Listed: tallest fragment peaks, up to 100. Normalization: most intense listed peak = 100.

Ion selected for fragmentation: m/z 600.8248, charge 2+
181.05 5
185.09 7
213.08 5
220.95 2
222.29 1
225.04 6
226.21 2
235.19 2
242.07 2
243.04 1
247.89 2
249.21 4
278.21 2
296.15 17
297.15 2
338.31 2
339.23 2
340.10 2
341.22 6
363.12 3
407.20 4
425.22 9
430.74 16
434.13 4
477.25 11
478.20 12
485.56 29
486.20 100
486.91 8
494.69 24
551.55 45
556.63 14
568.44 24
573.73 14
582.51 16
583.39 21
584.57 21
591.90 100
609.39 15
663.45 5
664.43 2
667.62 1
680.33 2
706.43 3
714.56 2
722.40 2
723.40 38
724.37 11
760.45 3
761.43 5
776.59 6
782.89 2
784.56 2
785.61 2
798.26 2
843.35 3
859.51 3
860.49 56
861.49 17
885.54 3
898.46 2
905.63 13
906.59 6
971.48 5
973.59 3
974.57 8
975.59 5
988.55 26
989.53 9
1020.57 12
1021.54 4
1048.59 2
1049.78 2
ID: VIQHNALEDR[Label:13C(6)] 0.99
Mods: a heavy SILAC label on R10 | Precursor error: -0.3 ppm | Backbone bonds with an ion: 9 of 9 | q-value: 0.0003
Fragment matches: 591.90 parent-18^2+; 860.49 y7; 551.55 y9^2+; 723.40 y6; 988.55 y8; 494.69 y8^2+; 861.49 y7 13C; 296.15 y2; 430.74 y7^2+; 609.39 y5; 905.63 b8; 478.20 b4; 1020.57 b9; 724.37 y6 13C; 425.22 y3; 989.53 y8 13C; 906.59 b8 13C; 341.22 b3; 776.59 b7; 663.45 b6; 971.48 y8-17; 181.05 y1; 213.08 b2; 407.20 y3-18; 1021.54 b9 13C; 706.43 y6-17; 843.35 y7-17; 664.43 b6 13C

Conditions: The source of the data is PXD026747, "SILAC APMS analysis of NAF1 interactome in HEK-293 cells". This sample is of Homo sapiens origin. Recorded for this sample: strain: Flp-In T-REx 293; material: cells; time: 3 h induction. Enzyme used for proteolysis: trypsin. Spectrometer: LTQ Orbitrap Elite. Fragment masses are of low resolution, good to about 0.5 m/z.